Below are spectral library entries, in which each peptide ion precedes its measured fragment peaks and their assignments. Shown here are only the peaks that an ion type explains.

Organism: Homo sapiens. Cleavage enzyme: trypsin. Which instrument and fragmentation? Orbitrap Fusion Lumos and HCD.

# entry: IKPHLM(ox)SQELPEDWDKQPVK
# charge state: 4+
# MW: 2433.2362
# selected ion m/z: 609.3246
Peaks
129.10 / 100 <y1-H2O>
130.09 / 7 <y1-NH3>
147.11 / 15 <y1>
159.09 / 8 <immonium W>
227.10 / 8 <int PE>
235.12 / 16 <int PH>
242.19 / 8 <b2>
342.13 / 15 <int PED>
343.24 / 19 <y3>
450.75 / 6 <y7++>
454.27 / 6 <y4-NH3>
495.24 / 8 <int PHLM(ox)>
540.78 / 11 <b9++>
599.39 / 9 <y5>
621.32 / 49 <y10++>
643.24 / 7 <int PEDWD>
677.86 / 7 <y11++>
714.42 / 11 <y6>
731.70 / 11 <y18+++>
732.03 / 18 <y18+++ isotope>
1015.53 / 12 <y8>
1080.56 / 7 <b9>
1144.57 / 7 <y9>
1241.63 / 31 <y10>
//
Chance of being right: 99%

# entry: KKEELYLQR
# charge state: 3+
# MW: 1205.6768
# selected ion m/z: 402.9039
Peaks
102.06 / 7 <immonium E>
129.10 / 27 <b2++>
136.08 / 76 <immonium Y>
158.09 / 9 <y1-NH3>
175.12 / 52 <y1>
242.15 / 10 <int LQ>
249.16 / 15 <int LY-CO>
257.20 / 6 <b2>
258.15 / 8 <b4++>
259.09 / 7 <int EE>
277.16 / 6 <int LY>
286.15 / 32 <y2-NH3>
303.18 / 47 <y2>
416.26 / 100 <y3>
579.33 / 66 <y4>
//
Chance of being right: 99%

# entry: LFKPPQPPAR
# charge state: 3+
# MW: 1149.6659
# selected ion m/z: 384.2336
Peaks
120.08 / 38 <immonium F>
158.09 / 6 <y1-NH3>
169.10 / 5 <int PA>
175.12 / 27 <y1>
195.11 / 12 <int PP>
220.64 / 7 <y4++>
226.12 / 14 <int PQ>
226.16 / 5 <int KP>
233.17 / 19 <a2>
323.17 / 19 <int PPQ>
324.68 / 8 <y6-NH3++>
326.18 / 8 <y3-NH3>
333.19 / 29 <y6++>
343.21 / 27 <y3>
381.72 / 70 <y7++>
422.25 / 6 <y4-H2O>
440.27 / 100 <y4>
451.27 / 6 <int KPPQ>
551.30 / 13 <y5-NH3>
568.33 / 9 <y5>
665.38 / 53 <y6>
762.43 / 63 <y7>
//
Chance of being right: 99%

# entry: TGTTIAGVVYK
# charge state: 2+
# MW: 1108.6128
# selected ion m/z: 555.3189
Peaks
129.10 / 52 <y1-H2O>
130.09 / 19 <y1-NH3>
136.08 / 37 <immonium Y>
147.11 / 50 <y1>
159.08 / 19 <b2>
228.14 / 24 <int AGV>
242.12 / 19 <b3-H2O>
310.18 / 48 <y2>
343.16 / 29 <b4-H2O>
409.25 / 32 <y3>
565.34 / 34 <y5>
636.38 / 100 <y6>
749.46 / 51 <y7>
850.51 / 40 <y8>
//
Chance of being right: 99%

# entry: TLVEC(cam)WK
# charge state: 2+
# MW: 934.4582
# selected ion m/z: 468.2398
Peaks
129.10 / 4 <y1-H2O>
130.09 / 2 <y1-NH3>
133.04 / 4 <immonium C(cam)>
147.11 / 5 <y1>
159.09 / 6 <immonium W>
185.17 / 4 <int LV-CO>
187.15 / 100 <a2>
201.13 / 3 <int VE-CO>
213.16 / 2 <int LV>
215.14 / 19 <b2>
229.12 / 5 <int VE>
290.08 / 5 <int EC(cam)>
316.17 / 3 <y2-NH3>
319.12 / 9 <int C(cam)W-CO>
333.19 / 18 <y2>
347.12 / 5 <int C(cam)W>
389.15 / 19 <int VEC(cam)>
493.23 / 25 <y3>
604.26 / 9 <y4-H2O>
622.27 / 22 <y4>
721.34 / 59 <y5>
834.43 / 5 <y6>
//
Chance of being right: 99%